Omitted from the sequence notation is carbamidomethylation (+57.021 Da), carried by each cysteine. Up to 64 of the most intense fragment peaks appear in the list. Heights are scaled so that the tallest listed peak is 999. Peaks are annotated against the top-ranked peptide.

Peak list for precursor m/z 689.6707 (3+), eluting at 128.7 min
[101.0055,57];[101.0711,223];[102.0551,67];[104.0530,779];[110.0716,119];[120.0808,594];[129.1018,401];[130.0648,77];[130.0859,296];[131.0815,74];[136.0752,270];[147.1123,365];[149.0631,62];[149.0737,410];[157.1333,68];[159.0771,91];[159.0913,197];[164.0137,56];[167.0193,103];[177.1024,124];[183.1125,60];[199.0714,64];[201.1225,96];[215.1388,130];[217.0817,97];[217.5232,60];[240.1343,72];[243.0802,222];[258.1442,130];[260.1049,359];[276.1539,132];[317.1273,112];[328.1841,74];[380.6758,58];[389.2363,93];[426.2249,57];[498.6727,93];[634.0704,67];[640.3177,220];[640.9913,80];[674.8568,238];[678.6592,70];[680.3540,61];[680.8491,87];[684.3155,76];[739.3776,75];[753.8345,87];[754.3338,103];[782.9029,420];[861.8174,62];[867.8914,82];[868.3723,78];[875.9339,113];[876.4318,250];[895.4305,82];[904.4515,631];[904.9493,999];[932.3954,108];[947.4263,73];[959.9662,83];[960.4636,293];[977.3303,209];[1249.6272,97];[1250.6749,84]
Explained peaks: {"147.1123": "y1", "276.1539": "y2", "389.2363": "y3", "1249.6272": "y10", "674.8568": "y11++", "739.3776": "y12++", "782.9029": "y13++", "875.9339": "y14++", "904.4515": "y15++", "260.1049": "b2", "317.1273": "b3", "129.1018": "y1-H2O", "130.0859": "y1-NH3", "258.1442": "y2-H2O", "130.0648": "y2-NH3++", "895.4305": "y15-H2O++", "959.9662": "y16-NH3++", "243.0802": "b2-NH3", "199.0714": "int. SE-H2O", "217.0817": "int. SE", "328.1841": "int. DVL", "101.0711": "Q immonium", "102.0551": "E immonium", "104.0530": "M immonium", "120.0808": "F immonium", "159.0913": "W immonium", "904.9493": "y15++ M+1"}
Plausible peptides:
1. MQGWSEVFQSRQDVLEK (prob. 0.99)
Modifications: none
Formula: C90H139N25O29S
Precursor error: +0.6 ppm
Intensity explained: 63%
Bonds covered: 9 of 16
Source protein: Cytochrome P450 7B1 (CYP7B1, O75881)
Organism: Homo sapiens
Residues whose order the peaks leave open: M1-Q2, F8-V14

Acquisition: This one is from Homo sapiens. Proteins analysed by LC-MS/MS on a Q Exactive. Sample conditions: method: Q Exactive, LC-MS/MS. Cleaved with trypsin. Fragmentation type: HCD.